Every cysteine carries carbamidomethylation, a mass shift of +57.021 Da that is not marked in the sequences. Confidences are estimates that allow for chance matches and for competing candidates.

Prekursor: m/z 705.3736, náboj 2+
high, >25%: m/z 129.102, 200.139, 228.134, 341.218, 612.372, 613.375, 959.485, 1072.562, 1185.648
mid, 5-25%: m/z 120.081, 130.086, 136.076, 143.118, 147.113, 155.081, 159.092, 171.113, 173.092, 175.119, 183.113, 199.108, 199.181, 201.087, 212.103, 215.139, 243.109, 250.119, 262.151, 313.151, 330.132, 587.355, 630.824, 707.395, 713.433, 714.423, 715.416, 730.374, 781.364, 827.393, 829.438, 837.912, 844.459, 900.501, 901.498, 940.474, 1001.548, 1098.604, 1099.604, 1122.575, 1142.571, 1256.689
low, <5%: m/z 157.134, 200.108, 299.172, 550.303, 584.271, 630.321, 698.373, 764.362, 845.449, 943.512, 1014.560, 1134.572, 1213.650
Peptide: TPNPTWTPPASIK
ID confidence: leaning
Fragment annotation:
* 129.102 = y1-18
* 612.372 = y6
* 199.108 = b2
* 171.113 = a2
* 147.113 = y1
* 130.086 = y1-17
* 313.151 = b3
* 159.092 = imm. W

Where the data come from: Protease: trypsin. These are HCD spectra acquired on Q Exactive Plus.